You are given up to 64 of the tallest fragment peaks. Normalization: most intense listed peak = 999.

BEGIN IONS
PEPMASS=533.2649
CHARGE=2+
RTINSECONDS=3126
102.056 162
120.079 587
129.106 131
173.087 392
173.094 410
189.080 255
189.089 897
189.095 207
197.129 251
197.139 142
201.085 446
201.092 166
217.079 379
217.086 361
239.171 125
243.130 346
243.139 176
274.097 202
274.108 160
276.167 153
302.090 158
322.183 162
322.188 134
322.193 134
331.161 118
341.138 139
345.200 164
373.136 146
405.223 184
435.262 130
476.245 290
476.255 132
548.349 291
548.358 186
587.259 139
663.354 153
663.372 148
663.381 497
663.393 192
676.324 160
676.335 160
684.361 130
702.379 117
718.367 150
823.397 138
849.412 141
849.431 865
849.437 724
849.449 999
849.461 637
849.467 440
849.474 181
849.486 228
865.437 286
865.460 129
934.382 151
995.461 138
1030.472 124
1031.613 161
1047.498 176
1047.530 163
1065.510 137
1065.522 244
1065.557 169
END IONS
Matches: {"SEGEDLIRF": "99%"}
Mods: none | Monoisotopic mass: 1064.5138 Da | Matched intensity: 27% | Bonds covered: 6 of 8 | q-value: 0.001 | Source protein: Neutral amino acid transporter A (SLC1A4, P43007) | Organism: Homo sapiens | Measured neutral mass: 1064.515 Da
Marked peaks:
849.449	y(7)
189.089	a(2)
120.079	Imm-F
663.381	y(5)
217.079	b(2)
1065.522	prec
548.358	y(4)
102.056	Imm-E
274.108	b(3)
322.188	y(2)
435.262	y(3)

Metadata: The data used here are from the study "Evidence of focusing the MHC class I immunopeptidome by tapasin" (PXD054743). Sample organism: Homo sapiens. Measurement was carried out with no protease digestion. Instrument of acquisition: TripleTOF 5600.